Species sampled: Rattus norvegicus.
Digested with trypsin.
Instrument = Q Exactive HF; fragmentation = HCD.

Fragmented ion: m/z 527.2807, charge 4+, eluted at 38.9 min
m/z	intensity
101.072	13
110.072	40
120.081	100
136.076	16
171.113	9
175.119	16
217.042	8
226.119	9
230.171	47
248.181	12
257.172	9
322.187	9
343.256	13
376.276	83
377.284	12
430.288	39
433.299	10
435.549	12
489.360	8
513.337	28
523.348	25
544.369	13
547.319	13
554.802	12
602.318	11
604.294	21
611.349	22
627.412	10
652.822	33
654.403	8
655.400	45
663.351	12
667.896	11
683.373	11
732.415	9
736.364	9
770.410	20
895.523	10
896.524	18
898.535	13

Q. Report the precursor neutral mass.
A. The expression (m/z − 1.00728) × 4 evaluates to 2105.094 Da.

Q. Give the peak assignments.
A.
- 376.276: y1
- 513.337: y2
- 257.172: y2 2+
- 604.294: y8 2+
- 652.822: y9 2+
- 435.549: y9 3+
- 343.256: b1
- 430.288: b2
- 655.400: b4
- 226.119: internal-PQ
- 101.072: Imm-Q
- 110.072: Imm-H
- 120.081: Imm-F
- 230.171: intact tag

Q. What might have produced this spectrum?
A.
#1 (+229.16)-LSPQFPSEEDSFHK(+229.16), probability 99%

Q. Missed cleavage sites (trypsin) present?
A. None present.